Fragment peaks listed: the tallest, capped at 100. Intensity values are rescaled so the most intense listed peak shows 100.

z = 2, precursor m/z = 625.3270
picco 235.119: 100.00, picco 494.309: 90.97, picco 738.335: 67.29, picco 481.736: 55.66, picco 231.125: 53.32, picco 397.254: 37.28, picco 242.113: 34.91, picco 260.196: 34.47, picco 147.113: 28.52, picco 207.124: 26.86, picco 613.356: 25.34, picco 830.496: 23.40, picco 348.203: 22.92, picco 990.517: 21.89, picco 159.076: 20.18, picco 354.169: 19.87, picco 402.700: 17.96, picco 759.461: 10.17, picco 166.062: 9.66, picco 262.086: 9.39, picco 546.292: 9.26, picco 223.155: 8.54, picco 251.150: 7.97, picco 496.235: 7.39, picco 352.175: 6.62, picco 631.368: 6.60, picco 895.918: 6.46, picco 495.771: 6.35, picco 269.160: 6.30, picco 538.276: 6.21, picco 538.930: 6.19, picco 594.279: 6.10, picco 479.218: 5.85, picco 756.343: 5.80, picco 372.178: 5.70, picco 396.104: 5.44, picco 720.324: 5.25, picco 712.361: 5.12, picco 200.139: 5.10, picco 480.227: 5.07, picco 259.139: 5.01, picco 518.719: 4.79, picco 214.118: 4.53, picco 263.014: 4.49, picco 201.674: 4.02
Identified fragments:
| m/z | ion |
|---|---|
| 235.119 | internal HP |
| 494.309 | y4 |
| 738.335 | b7-H2O |
| 397.254 | y3 |
| 242.113 | b3-H2O |
| 260.196 | y2 |
| 147.113 | y1 |
| 207.124 | internal HP-CO |
| 830.496 | y7 |
| 348.203 | internal PHI |
| 990.517 | y8 |
| 159.076 | b2 |
| 759.461 | y6 |
| 262.086 | internal TC(cam) |
| 546.292 | y9²⁺ |
| 223.155 | internal HI-CO |
| 251.150 | internal HI |
| 631.368 | y5 |
| 495.771 | y8²⁺ |
| 756.343 | b7 |
| 372.178 | internal HPH |
| 200.139 | internal AK |
Hits:
* GTTC(cam)AKHPHIK | confident, 99%
Modified residues: carbamidomethylation on C4 | Chemical formula: C53H88N18O15S | Calculated monoisotopic mass: 1248.6397 Da | Mass error: -0.2 ppm | Matched intensity: 68% | Backbone bonds with an ion: 9 of 10 | Neutral mass: 1248.639 Da | Residues whose order the peaks leave open: G1-T2

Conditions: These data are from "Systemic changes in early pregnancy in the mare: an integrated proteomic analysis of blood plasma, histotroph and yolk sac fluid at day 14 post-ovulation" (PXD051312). Sample origin: Equus caballus. The study examines systemic proteome changes in early equine pregnancy by comparing blood plasma from pregnant and non-pregnant Thoroughbred mares at day 14 after ovulation. Plasma results were aligned with proteomes of uterine fluid (histotroph) and conceptus yolk sac fluid from 14-day pregnant mares. The peptides result from digestion with trypsin. The technique used to fragment the peptides was HCD.